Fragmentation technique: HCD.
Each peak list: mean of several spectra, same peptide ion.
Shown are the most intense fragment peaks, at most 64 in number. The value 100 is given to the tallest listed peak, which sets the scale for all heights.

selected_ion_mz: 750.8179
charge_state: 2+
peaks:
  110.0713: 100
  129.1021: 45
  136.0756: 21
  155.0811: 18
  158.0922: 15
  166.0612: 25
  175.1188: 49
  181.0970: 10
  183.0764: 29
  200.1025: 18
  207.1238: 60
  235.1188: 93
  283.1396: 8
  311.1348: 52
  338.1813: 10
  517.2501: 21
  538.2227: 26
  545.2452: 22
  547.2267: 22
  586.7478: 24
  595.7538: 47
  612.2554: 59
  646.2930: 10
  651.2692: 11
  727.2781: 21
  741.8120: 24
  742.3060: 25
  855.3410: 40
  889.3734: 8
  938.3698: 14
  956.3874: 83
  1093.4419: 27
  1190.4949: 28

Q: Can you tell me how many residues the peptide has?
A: Length: 12 residues.

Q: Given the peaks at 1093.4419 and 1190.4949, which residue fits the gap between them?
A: Gap: 97.0530 | Match: proline (P) | Residue mass: 97.0528

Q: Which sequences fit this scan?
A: Q(-17.03)AQPHTQDNC(+57.02)YR
Confidence: firm, 99%

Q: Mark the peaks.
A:
* 110.0713 = imm(H)
* 136.0756 = imm(Y)
* 155.0811 = a2
* 158.0922 = y1-17
* 175.1188 = y1
* 183.0764 = b2
* 200.1025 = int(AQ)
* 207.1238 = int(PH-28)
* 235.1188 = int(PH)
* 283.1396 = a3
* 311.1348 = b3
* 338.1813 = y2
* 517.2501 = a5
* 538.2227 = y8-18(2+)
* 545.2452 = b5
* 547.2267 = y8(2+)
* 586.7478 = y9-18(2+)
* 595.7538 = y9(2+)
* 612.2554 = y4
* 646.2930 = b6
* 651.2692 = y10-17(2+)
* 727.2781 = y5
* 741.8120 = parent-18(2+)
* 742.3060 = parent-17(2+)
* 855.3410 = y6
* 889.3734 = b8
* 938.3698 = y7-18
* 956.3874 = y7
* 1093.4419 = y8
* 1190.4949 = y9

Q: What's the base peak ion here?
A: It is imm(H) at m/z 110.0713: the immonium ion of histidine.

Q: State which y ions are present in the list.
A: y1, y2, y4, y5, y6, y7, y8 and y9.

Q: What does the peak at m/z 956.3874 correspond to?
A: It is y7 at m/z 956.3874: the last 7 residues (TQDNCYR), charge 1+.

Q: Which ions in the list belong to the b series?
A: b2, b3, b5, b6 and b8.